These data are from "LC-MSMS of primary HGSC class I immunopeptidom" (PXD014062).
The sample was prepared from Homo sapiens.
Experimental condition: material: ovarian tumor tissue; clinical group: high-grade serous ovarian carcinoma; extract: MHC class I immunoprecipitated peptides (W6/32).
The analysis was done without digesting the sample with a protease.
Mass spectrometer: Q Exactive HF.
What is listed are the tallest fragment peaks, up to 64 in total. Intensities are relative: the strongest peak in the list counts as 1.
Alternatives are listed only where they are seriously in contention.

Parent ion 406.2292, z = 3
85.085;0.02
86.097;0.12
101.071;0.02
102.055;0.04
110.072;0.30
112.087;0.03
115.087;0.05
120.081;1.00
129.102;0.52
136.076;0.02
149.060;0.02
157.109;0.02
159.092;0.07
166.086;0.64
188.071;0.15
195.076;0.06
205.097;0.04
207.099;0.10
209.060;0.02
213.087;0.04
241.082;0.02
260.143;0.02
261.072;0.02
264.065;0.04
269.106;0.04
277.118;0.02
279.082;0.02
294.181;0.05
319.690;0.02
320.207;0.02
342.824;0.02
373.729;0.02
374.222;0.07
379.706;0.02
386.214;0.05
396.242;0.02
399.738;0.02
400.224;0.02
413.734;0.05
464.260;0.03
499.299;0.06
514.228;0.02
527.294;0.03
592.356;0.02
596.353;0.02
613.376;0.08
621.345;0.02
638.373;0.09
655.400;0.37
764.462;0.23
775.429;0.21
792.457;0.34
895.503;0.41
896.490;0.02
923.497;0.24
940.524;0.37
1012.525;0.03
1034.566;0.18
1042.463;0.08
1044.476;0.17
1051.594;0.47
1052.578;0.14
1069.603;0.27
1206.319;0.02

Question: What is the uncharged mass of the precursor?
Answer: Evaluating 3 × (m/z − 1.00728) gives 1215.666 Da.

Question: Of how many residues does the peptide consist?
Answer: The peptide has 9 residues.

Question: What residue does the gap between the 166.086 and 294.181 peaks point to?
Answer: Observed 128.095, residue mass 128.095, matched to lysine (K).

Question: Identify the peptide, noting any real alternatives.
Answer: RTQIRHMKF
Chance of being right: 99%
Other contenders: -

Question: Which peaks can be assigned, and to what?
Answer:
immonium F	120.081
y1+	166.086
b8+	1051.594
a7+	895.503
b5+	655.400
b6+	792.457
immonium H	110.072
b7+	923.497
a6+	764.462
b6-NH3+	775.429
b8-NH3+	1034.566
immonium L/I	86.097
b5-NH3+	638.373
b4+	499.299
y2+	294.181
b3+	386.214
internal HM	269.106
immonium R-NH3	112.087
immonium Q	101.071
internal MK	260.143
b5-NH3++	319.690
parent-H2O+++	400.224

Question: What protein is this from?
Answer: Chromobox protein homolog 6 (CBX6, O95503), residues 221 to 229.

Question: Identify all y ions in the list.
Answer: y1 and y2.